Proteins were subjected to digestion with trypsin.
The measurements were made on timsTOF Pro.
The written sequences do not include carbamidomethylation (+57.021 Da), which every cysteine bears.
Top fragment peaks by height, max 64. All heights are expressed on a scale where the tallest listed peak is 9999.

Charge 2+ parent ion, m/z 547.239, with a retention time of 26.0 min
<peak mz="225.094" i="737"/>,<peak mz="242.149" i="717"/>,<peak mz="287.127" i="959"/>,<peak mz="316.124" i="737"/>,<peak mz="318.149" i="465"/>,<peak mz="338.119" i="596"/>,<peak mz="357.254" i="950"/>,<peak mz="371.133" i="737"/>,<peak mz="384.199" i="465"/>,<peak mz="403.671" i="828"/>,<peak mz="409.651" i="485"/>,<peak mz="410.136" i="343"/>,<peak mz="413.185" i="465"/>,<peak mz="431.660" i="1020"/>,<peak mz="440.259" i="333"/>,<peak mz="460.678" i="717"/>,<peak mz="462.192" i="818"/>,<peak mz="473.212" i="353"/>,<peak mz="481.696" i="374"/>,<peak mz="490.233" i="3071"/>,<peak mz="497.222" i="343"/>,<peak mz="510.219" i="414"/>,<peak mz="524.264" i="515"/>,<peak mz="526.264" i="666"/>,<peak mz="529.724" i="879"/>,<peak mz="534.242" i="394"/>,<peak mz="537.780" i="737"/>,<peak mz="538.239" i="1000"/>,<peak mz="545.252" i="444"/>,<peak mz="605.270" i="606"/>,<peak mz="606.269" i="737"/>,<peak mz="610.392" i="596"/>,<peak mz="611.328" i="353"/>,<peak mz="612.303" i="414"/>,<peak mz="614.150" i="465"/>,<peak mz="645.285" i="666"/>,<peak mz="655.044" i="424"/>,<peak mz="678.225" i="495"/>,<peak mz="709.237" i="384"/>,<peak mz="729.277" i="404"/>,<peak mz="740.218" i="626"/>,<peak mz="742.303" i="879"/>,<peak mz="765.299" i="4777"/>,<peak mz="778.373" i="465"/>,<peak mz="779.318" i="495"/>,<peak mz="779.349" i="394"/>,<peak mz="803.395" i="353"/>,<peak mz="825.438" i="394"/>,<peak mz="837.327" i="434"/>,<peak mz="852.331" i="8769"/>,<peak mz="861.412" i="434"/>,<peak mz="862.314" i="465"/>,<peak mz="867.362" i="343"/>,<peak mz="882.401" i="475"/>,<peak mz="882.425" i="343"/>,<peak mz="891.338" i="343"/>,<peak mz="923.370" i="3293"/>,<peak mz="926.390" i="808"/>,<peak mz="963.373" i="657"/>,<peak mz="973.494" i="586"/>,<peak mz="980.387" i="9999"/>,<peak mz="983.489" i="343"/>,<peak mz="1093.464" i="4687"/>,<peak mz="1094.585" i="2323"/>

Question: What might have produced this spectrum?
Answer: LGASCDWER [99%]

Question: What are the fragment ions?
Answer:
- b3+, 242.149
- y7++, 462.192
- y3-NH3+, 473.212
- y8-H2O++, 481.696
- y3+, 490.233
- prec-H2O++, 538.239
- y4+, 605.270
- y5+, 765.299
- y6+, 852.331
- y7+, 923.370
- y8-NH3+, 963.373
- y8+, 980.387

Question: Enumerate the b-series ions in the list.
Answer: b3.

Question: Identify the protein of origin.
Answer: Valine--tRNA ligase (valS, A0A1M5NIA2), residues 132 to 140.

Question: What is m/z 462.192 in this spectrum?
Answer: The peak at m/z 462.192 is y7++: the last 7 residues (ASCDWER), charge 2+.

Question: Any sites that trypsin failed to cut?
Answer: No, none.